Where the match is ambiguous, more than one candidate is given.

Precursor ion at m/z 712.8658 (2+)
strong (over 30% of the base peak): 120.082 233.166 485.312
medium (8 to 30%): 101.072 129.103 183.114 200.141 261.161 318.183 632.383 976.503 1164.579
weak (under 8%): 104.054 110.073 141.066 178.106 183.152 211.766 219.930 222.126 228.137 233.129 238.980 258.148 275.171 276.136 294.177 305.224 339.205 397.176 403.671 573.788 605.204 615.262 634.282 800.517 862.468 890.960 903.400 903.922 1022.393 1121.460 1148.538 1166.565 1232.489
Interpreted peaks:
  275.171 y2 +QK
  485.312 y4 +PL
  632.383 y5 +F
  862.468 y7 +TE
  976.503 y8 +N
  1164.579 y10 +GM
  261.161 b2 +LF
  318.183 b3 +G
  129.103 y1-H2O
  258.148 y2-NH3
  573.788 y10-H2O++
  233.166 a2
  339.205 int PLQ
  101.072 imm Q
  104.054 imm M
  120.082 imm F
Candidates, best first:
1. LFGMNTEFPLQK (prob. 99%)
Mods: none; Formula: C66H101N15O18S; Calculated mass: 1423.7170 Da; Precursor error: +0.1 ppm; Explained intensity: 76%; Cleavages seen: 7 of 11; Organism: Bacillus subtilis; Measured neutral mass: 1423.717 Da

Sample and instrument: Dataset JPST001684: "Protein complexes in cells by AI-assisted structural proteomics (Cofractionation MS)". Sample source (organism): Bacillus subtilis subsp. subtilis str. 168. The proteins had been digested by trypsin. These spectra were measured on Q Exactive.